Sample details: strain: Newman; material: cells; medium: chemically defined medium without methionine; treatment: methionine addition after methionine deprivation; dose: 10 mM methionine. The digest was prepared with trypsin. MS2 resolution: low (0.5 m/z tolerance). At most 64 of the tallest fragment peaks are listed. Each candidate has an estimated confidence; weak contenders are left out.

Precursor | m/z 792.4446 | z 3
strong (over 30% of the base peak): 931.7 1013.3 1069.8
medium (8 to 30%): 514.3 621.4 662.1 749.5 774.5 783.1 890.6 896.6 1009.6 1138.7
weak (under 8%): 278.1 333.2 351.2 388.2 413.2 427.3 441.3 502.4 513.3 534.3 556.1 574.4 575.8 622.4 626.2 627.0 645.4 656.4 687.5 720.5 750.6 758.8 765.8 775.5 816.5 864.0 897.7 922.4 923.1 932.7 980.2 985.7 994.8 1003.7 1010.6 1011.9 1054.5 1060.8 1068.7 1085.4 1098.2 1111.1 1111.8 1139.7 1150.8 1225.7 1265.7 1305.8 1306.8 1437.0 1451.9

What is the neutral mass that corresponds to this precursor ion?
Multiplying (m/z − 1.00728) by 3 gives a neutral mass of 2374.312 Da.

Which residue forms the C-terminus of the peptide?
Lysine, written K.

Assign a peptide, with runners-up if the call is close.
TK(+8)LYPSLLSVDFLDLQHELK(+8)
Match confidence: high
Alternatives: none in contention

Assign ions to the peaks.
333.2 b3-18, 351.2 b3, 502.4 y8^2, 514.3 b4, 534.3 y4, 556.1 b10^2, 621.4 y16^3, 645.4 y5-17, 662.1 y5, 783.1 y13^2, 890.6 y7, 896.6 a8, 931.7 y16^2, 1003.7 y8, 1013.3 y17^2, 1054.5 b18^2, 1069.8 y18^2, 1111.1 b19^2, 1150.8 y9, 1225.7 b11, 1265.7 y10, 1451.9 y12